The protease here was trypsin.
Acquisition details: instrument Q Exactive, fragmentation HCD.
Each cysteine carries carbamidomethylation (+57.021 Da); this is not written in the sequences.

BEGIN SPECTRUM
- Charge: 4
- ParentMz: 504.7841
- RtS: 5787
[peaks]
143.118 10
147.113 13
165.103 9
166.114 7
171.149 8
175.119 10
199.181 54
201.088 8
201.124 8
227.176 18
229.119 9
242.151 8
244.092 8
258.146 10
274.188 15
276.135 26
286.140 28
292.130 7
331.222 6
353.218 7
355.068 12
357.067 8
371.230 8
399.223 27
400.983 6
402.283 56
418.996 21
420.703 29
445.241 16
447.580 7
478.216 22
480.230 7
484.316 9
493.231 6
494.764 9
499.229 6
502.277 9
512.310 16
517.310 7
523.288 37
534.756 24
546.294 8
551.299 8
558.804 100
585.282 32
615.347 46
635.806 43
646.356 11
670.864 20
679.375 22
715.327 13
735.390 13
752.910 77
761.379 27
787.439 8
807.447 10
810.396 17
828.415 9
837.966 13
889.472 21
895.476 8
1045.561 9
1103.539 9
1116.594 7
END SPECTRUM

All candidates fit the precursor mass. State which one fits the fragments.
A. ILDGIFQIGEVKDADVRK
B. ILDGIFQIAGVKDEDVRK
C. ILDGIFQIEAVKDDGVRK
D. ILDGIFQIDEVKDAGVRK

Candidate B. Matches (b and y ions) = 15 for A, 21 for B, 14 for C and 14 for D.

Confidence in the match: very strong, 99%
Peak annotations: 147.113 is y1; 199.181 is a2; 201.124 is int LD-CO; 227.176 is b2; 229.119 is int LD; 242.151 is int QI; 276.135 is int FQ; 286.140 is int LDG; 371.230 is a4; 399.223 is b4; 402.283 is y3; 445.241 is y7++; 484.316 is a5; 502.277 is y13+++; 512.310 is b5; 517.310 is y4; 523.288 is y9++; 558.804 is y10++; 615.347 is y11++; 646.356 is y5; 670.864 is y12-NH3++; 679.375 is y12++; 752.910 is y13++; 761.379 is y6; 787.439 is b7; 837.966 is y15++; 889.472 is y7; 895.476 is y16++; 1045.561 is y9; 1116.594 is y10